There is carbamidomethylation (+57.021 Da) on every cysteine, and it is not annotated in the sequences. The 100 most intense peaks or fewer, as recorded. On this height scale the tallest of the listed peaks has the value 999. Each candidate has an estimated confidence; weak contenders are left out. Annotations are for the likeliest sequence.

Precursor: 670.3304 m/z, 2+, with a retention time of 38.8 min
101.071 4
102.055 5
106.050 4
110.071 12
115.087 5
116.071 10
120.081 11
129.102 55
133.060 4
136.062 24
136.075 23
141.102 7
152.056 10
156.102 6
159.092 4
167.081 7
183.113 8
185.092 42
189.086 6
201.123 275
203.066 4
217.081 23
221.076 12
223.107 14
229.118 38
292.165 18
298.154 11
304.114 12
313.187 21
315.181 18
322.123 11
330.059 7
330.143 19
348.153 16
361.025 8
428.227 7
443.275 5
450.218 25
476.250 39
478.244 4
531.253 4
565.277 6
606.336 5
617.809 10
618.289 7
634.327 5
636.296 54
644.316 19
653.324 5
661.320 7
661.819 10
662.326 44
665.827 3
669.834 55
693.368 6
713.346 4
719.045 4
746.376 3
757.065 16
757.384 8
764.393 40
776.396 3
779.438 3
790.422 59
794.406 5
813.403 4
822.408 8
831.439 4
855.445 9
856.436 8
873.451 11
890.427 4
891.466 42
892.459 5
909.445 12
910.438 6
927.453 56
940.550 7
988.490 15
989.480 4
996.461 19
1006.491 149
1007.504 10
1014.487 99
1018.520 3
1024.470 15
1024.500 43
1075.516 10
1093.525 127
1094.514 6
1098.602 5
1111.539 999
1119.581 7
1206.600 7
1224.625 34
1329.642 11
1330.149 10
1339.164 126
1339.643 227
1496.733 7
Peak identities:
106.050  y1
221.076  y2
322.123  y3
450.218  y4
636.296  y5
764.393  y6
927.453  y7
1014.487  y8
1111.539  y9
1224.625  y10
229.118  b2
1119.581  b9
617.809  b10++
203.066  y2-H2O
304.114  y3-H2O
618.289  y5-H2O
746.376  y6-H2O
909.445  y7-H2O
1093.525  y9-H2O
1094.514  y9-NH3
201.123  a2
661.320  prec-H2O++
661.819  prec-NH3++
1339.643  prec
167.081  internal PS-H2O
185.092  internal PS
189.086  internal TD-CO
217.081  internal TD
292.165  internal YK
315.181  internal KW
330.143  internal PSY-H2O
348.153  internal PSY
443.275  internal KWK
476.250  internal PSYK
478.244  internal YKW
531.253  internal WKTD
565.277  internal SYKW
606.336  internal YKWK
662.326  internal PSYKW
790.422  internal PSYKWK
136.075  immonium Y
159.092  immonium W
Possible peptides:
  DIPSYKWKTDS (prob. 0.99)
Modifications: none
Formula: C61H90N14O20
Precursor error: +0.5 ppm
Explained intensity: 73%
Bond coverage: 10 of 10
Stretches of unproven order: none

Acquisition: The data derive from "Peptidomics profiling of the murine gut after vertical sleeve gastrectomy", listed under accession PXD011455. Organism of origin: Mus musculus. Tissue homogenised in 6M guanidine HCl, proteins precipitated with 80% acetonitrile, HLB micro-elution SPE, reduction and alkylation; nano and normal flow LC-MS/MS on Ultimate 3000 with Q Exactive Plus, data-dependent acquisition, intact peptide search. Recorded for this sample: extract: 80% acetonitrile supernatant, HLB solid phase extraction, reduced and alkylated peptides. Sample preparation did not include digestion with a protease.